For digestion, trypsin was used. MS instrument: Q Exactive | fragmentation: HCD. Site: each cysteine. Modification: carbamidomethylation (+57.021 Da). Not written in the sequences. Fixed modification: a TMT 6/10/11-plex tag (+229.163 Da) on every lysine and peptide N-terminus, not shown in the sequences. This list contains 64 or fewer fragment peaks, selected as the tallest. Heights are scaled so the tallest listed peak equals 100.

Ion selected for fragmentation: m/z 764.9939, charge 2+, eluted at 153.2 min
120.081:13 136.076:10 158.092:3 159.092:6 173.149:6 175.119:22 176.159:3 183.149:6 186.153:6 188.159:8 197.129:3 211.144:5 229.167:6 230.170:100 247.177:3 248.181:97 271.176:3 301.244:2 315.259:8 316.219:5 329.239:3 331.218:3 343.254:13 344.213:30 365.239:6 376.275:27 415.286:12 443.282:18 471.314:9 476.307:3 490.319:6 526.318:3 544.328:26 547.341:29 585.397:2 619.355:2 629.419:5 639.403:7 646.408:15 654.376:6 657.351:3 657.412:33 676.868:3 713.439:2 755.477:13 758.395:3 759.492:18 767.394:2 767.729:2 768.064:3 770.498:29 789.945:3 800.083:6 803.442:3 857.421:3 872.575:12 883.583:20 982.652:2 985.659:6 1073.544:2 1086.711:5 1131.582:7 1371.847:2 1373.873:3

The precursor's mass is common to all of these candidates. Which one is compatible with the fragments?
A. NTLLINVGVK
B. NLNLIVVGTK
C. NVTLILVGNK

Option C. Count of matched b and y ions: 2 for A, 2 for B and 15 for C.

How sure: near certain, 99%
Peaks accounted for:
- intact tag, 230.170
- b4, 657.412
- b1, 344.213
- y3, 547.341
- b5, 770.498
- y1, 376.275
- b3, 544.328
- b6, 883.583
- b2, 443.282
- y5, 759.492
- y4, 646.408
- y6, 872.575
- a2, 415.286
- b4-H2O, 639.403
- y2, 490.319
- y7, 985.659
- y8, 1086.711
- a4, 629.419
- a1, 316.219
- b3-H2O, 526.318
- b7, 982.652